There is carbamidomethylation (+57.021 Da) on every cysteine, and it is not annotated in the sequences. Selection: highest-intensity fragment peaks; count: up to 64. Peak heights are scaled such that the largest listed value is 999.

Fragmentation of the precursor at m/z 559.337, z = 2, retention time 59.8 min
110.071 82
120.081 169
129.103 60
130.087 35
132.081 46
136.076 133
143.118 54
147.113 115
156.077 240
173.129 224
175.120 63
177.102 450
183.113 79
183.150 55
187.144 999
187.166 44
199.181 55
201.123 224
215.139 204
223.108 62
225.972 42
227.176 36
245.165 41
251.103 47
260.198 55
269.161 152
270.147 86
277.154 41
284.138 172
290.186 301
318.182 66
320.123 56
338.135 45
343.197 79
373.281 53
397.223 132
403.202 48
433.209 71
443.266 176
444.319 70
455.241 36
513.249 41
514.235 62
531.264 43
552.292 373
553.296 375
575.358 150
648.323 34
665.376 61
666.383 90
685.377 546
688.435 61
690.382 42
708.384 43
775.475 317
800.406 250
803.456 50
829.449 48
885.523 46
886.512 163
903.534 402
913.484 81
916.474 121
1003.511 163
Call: TIQSIMAIIK
Confidence: 0.99
Runners-up: none found
Mods: none | Elemental formula: C50H92N12O14S | Intensity explained: 34% | Cleavages seen: 7 of 9 | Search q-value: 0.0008 | Precursor neutral mass: 1116.659 Da | Residues the ladder does not order: T1-I2, S4-I5
Peak assignments:
m/z 147.113: y1 +K
m/z 260.198: y2 +I
m/z 373.281: y3 +I
m/z 444.319: y4 +A
m/z 575.358: y5 +M
m/z 775.475: y7 +SI
m/z 903.534: y8 +Q
m/z 215.139: b2 +TI
m/z 343.197: b3 +Q
m/z 129.103: y1-H2O
m/z 130.087: y1-NH3
m/z 885.523: y8-H2O
m/z 886.512: y8-NH3
m/z 443.266: y8-H2O(2+)
m/z 187.144: a2
m/z 403.202: internal SIMA

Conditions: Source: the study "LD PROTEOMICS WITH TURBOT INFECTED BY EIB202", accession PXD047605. The biological material was derived from Scophthalmus maximus. Turbot were injected intraperitoneally with PBS, live Edwardsiella piscicida EIB202, or inactivated EIB202 to test how immune stimulation changes the liver lipid droplet proteome. Liver lipid droplets were isolated 48 hours after injection and analysed by label-free quantitative proteomics. Conditions of this sample: material: liver lipid droplets; time: 48 hours post-injection; treatment: PBS injection (control). The protease here was trypsin. Mass spectrometer: Q Exactive HF. Fragmentation method: HCD.